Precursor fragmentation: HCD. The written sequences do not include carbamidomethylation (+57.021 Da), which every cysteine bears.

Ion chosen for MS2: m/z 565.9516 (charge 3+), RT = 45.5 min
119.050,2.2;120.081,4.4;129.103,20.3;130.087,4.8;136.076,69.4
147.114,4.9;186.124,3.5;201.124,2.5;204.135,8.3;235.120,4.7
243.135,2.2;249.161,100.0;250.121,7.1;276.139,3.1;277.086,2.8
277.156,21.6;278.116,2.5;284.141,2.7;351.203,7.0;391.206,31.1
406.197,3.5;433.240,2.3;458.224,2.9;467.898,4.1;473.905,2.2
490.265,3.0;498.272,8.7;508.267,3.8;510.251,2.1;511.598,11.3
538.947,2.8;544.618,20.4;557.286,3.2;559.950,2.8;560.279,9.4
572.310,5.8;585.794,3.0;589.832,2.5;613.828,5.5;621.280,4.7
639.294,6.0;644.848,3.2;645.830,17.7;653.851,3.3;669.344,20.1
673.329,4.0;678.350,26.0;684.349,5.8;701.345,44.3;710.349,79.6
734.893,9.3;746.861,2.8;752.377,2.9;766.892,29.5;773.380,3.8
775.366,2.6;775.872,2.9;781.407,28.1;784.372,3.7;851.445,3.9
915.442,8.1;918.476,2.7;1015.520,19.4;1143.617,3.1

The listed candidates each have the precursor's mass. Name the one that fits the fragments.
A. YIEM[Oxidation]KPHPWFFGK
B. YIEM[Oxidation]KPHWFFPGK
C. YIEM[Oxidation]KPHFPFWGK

YIEM[Oxidation]KPHPWFFGK (A). Number of matched b and y ions: 22 for A, 18 for B and 18 for C.

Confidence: firm
Ions assigned: y1 147.114 | y2 204.135 | y3 351.203 | y4 498.272 | y5 684.349 | y6 781.407 | y6++ 391.206 | y7 918.476 | y8 1015.520 | y8++ 508.267 | y9 1143.617 | y9++ 572.310 | y10++ 645.830 | y11++ 710.349 | y11+++ 473.905 | y12++ 766.892 | y12+++ 511.598 | b2 277.156 | b3 406.197 | b7 915.442 | b7++ 458.224 | b10++ 673.329 | b11++ 746.861 | b12++ 775.366 | y1-H2O 129.103 | y1-NH3 130.087 | y2-H2O 186.124 | y10-CH4SO++ 613.828 | y11-CH4SO++ 678.350 | y11-H2O++ 701.345 | y12-CH4SO++ 734.893 | b7-CH4SO 851.445 | a2 249.161 | parent-CH4SO+++ 544.618 | parent-H2O+++ 559.950 | parent-NH3+++ 560.279 | internal-PH 235.120 | internal-IE 243.135 | internal-M[Oxidation]K 276.139 | internal-EM[Oxidation] 277.086 | internal-PW 284.141 | internal-M[Oxidation]KPH 510.251 | imm F 120.081 | imm Y 136.076 | b12++ isotope 775.872